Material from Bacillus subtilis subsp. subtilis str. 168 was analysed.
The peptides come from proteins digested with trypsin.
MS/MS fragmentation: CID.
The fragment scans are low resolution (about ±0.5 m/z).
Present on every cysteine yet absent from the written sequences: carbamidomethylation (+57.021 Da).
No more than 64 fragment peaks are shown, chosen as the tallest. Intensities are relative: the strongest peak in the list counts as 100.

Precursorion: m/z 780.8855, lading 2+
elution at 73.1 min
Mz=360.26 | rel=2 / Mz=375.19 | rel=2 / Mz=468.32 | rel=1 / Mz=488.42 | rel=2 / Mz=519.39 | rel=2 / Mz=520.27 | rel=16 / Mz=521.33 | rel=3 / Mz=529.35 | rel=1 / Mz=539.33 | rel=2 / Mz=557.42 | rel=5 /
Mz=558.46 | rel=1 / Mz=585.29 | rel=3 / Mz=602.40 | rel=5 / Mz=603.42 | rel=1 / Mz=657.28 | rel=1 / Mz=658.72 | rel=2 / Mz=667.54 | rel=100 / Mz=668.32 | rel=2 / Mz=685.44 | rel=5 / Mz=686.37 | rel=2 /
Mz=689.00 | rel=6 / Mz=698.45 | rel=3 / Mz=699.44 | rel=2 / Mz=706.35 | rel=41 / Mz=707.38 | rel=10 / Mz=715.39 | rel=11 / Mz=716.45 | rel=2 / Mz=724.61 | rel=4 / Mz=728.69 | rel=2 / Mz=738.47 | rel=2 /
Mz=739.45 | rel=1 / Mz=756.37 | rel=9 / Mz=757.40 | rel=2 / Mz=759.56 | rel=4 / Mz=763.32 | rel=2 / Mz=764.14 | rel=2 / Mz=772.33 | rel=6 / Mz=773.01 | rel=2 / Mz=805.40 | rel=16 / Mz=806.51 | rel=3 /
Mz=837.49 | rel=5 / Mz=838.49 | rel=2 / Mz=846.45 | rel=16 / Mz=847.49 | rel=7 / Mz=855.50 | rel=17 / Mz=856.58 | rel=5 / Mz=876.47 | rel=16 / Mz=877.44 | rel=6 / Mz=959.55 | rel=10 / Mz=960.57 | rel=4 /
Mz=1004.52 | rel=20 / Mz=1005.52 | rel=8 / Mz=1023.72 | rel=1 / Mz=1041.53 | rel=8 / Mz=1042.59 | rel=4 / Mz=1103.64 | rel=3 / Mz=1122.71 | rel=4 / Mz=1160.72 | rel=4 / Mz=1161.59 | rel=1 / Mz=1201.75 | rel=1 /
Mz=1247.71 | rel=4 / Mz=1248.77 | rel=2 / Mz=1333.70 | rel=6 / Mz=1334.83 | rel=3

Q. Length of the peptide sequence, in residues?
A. Its length is 14 residues.

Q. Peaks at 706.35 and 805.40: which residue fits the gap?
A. Gap of 99.05 observed, consistent with residue mass 99.07 for valine (V).

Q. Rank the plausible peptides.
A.
1) LAESGVQAVWCNAR (99%)

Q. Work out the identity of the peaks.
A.
y3 360.26
y4 520.27
y4 iso1 521.33
b6-H2O 539.33
b6 557.42
b6 iso1 558.46
b7 685.44
b7 iso1 686.37
y12++ 689.00
y5 706.35
y5 iso1 707.38
y13-H2O++ 715.39
y13++ 724.61
b8-H2O 738.47
b8 756.37
b8 iso1 757.40
y6 805.40
y6 iso1 806.51
b9-H2O 837.49
b9 855.50
b9 iso1 856.58
y7 876.47
y7 iso1 877.44
y8 1004.52
y8 iso1 1005.52
b10 1041.53
b10 iso1 1042.59
y9 1103.64
y10 1160.72
y10 iso1 1161.59
y11 1247.71
y11 iso1 1248.77